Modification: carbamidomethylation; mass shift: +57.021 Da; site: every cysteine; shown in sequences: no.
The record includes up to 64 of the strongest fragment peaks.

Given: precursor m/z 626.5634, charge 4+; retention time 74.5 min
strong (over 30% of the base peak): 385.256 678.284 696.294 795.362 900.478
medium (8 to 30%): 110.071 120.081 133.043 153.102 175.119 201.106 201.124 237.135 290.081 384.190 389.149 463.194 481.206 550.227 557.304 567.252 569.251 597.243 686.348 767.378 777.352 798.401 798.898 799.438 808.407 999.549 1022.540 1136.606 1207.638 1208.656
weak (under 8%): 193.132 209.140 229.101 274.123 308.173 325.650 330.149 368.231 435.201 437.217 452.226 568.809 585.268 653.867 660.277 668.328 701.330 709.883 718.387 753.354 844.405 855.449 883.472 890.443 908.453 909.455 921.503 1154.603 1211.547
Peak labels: 110.071 immonium H, 133.043 immonium C(cam), 175.119 y1, 193.132 y3++, 201.124 internal VT, 209.140 internal VH-CO, 237.135 internal VH, 274.123 internal IC, 290.081 internal CE, 308.173 internal VAH, 368.231 y3-NH3, 385.256 y3, 389.149 internal CEV, 437.217 internal EVAH, 452.226 internal VHSQ, 463.194 b4-H2O, 481.206 b4, 550.227 b5-H2O, 557.304 y5, 568.809 y10++, 653.867 y12++, 668.328 y6-H2O, 678.284 b6-H2O, 686.348 y6, 696.294 b6, 718.387 y13++, 777.352 b7-H2O, 795.362 b7, 798.401 y14++, 798.898 y14++ isotope, 799.438 y7, 844.405 b15-NH3++, 890.443 b8-H2O, 900.478 y8, 908.453 b8, 909.455 b16++, 999.549 y9, 1136.606 y10, 1207.638 y11
Peptide: EDVHSQVICEVAHVTLQ[+0.9840]GDPLR [very high]
Mods: deamidation on Q17; Molecular formula: C106H171N31O37S; Monoisotopic mass: 2502.2173 Da; Precursor mass error: +2.9 ppm; Share of listed intensity explained: 76%; Cleavages seen: 15 of 21; Observed mass: 2502.224 Da; Order not shown by the fragments: E1-H4, S5-Q6, G18-D19, P20-L21

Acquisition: The sample is from Homo sapiens. Conditions of this sample: clinical group: histologically normal; time: adult; material: frontal cortex; extract: basic reversed-phase peptide fractionation; method: basic reversed-phase fractionation, LTQ Orbitrap Elite; fraction: 07. Cleavage enzyme: trypsin. The technique used to fragment the peptides was HCD.